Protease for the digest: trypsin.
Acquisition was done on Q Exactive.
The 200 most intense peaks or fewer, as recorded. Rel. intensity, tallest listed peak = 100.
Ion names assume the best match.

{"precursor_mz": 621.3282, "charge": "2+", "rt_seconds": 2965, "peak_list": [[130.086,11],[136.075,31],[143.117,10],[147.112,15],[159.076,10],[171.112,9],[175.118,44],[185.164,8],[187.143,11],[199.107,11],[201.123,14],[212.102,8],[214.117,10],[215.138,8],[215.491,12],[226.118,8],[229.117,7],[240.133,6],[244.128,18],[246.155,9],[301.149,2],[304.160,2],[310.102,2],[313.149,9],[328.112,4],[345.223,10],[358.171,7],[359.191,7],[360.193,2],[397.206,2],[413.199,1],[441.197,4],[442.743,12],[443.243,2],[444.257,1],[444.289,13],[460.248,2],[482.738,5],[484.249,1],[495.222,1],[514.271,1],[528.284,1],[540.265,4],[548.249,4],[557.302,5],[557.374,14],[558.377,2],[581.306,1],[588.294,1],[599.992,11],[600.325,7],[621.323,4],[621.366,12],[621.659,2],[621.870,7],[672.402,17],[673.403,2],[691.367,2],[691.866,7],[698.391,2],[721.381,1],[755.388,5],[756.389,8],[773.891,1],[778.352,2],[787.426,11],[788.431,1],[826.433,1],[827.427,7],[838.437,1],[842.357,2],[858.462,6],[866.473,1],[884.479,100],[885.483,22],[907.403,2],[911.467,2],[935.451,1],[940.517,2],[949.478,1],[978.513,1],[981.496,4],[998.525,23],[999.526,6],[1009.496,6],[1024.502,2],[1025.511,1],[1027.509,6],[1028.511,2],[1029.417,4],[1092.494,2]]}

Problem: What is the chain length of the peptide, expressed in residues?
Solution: The peptide has 12 residues.

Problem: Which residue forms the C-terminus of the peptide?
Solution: R (arginine).

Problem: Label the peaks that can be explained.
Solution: 175.12 -> y1, 246.16 -> y2, 345.22 -> y3, 444.29 -> y4, 557.37 -> y5, 672.40 -> y6, 787.43 -> y7, 884.48 -> y8, 442.74 -> y8^2+, 998.53 -> y9, 244.13 -> b3, 358.17 -> b4, 866.47 -> y8-18, 981.50 -> y9-17, 226.12 -> b3-18, 621.32 -> prec^2+, 143.12 -> int. VA-28, 171.11 -> int. VA, 201.12 -> int. DI-28, 212.10 -> int. NP, 214.12 -> int. VN, 229.12 -> int. DI, 328.11 -> int. PDD, 441.20 -> int. PDDI, 540.27 -> int. PDDIV, 443.24 -> y8^2+ iso1, 558.38 -> y5 iso1, 673.40 -> y6 iso1, 788.43 -> y7 iso1, 885.48 -> y8 iso1, 999.53 -> y9 iso1

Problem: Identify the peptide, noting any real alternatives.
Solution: SGVNPDDIVVAR [0.99]

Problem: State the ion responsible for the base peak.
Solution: That peak, m/z 884.479, is y8: the last 8 residues (PDDIVVAR), charge 1+.

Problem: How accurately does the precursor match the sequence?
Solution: Against the calculated m/z of 621.3279, the error is +0.5 ppm.

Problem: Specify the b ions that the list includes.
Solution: b3 and b4.